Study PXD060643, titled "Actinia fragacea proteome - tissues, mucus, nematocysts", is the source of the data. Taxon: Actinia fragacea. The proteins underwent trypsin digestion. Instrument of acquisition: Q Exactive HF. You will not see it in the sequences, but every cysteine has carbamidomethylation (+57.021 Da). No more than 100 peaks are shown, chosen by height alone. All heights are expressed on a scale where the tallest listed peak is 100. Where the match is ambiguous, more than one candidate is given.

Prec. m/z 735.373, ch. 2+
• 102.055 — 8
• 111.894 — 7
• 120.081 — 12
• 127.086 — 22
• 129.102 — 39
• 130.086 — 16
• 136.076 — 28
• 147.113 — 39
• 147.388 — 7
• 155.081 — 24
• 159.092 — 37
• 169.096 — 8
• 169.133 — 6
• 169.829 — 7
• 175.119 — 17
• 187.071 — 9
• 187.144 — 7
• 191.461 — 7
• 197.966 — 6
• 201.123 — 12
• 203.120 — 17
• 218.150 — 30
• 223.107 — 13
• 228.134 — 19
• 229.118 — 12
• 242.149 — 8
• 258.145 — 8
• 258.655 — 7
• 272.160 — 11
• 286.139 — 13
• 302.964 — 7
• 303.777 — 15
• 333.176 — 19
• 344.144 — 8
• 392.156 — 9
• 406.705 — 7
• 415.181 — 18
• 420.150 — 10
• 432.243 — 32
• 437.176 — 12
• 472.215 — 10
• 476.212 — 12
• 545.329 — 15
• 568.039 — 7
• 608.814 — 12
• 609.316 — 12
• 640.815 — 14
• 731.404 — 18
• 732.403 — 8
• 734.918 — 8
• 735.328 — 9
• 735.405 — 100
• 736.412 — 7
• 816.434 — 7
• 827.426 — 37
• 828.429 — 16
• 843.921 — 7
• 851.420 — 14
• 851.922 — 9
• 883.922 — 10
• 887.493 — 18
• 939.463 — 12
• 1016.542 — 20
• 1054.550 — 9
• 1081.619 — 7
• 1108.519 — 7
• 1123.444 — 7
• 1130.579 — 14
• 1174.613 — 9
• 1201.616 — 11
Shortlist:
  GPNGQEGVWIVDAK (confidence 0.99)
Chemical formula: C65H100N18O21; Theoretical neutral mass: 1468.7310 Da; Cleavages seen: 10 of 13; Source protein: Sterol carrier protein 2 (LOC116302758, A0A6P8IMF4); Observed mass: 1468.731 Da; Order not fixed by the main ion series: G1-P2, G4-Q5, G7-V8
Marked peaks: y(1) at 147.11, y(2) at 218.15, y(3) at 333.18, y(4) at 432.24, y(5) at 545.33, y(6) at 731.40, y(8) at 887.49, y(9) at 1016.54, y(11) at 1201.62, b(2) at 155.08, y(1)-H2O at 129.10, y(1)-NH3 at 130.09, y(2)-NH3 at 201.12, b(5)-NH3 at 437.18, a(2) at 127.09, int EGV at 286.14, int EGVW at 472.22, Imm-E at 102.06, Imm-W at 159.09, y(6)+i at 732.40